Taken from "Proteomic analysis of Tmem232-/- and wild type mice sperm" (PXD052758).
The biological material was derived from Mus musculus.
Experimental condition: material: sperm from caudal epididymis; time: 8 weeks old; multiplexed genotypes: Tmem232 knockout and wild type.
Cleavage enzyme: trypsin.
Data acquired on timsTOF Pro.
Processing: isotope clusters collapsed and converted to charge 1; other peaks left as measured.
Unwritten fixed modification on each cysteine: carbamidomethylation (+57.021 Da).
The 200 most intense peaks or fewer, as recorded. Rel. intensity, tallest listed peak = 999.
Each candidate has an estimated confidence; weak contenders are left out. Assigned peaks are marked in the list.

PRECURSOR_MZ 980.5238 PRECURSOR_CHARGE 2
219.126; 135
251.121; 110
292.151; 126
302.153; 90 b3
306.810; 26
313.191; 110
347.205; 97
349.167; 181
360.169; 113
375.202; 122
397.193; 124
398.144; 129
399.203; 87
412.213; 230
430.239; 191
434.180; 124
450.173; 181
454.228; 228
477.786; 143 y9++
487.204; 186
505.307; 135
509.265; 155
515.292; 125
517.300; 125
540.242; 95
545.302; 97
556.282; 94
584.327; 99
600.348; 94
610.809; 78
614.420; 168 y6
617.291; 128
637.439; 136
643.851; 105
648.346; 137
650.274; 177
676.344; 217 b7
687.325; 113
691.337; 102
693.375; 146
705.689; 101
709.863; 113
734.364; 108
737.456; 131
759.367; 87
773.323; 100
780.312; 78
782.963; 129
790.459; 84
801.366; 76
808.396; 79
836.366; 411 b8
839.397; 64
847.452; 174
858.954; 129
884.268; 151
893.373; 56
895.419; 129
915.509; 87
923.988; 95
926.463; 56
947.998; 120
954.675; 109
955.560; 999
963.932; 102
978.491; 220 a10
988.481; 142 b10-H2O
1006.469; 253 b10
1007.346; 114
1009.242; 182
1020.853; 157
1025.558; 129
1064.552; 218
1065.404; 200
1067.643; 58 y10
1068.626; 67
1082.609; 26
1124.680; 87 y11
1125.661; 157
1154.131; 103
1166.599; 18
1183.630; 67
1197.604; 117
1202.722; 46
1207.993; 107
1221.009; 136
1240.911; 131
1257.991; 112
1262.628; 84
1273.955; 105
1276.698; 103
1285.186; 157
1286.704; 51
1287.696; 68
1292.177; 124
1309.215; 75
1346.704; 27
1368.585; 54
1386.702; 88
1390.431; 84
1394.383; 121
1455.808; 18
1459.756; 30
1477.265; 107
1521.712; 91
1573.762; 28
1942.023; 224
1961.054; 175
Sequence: MLGGFGLCGIPENLIGALK - 50%
Observed mass: 1959.033 Da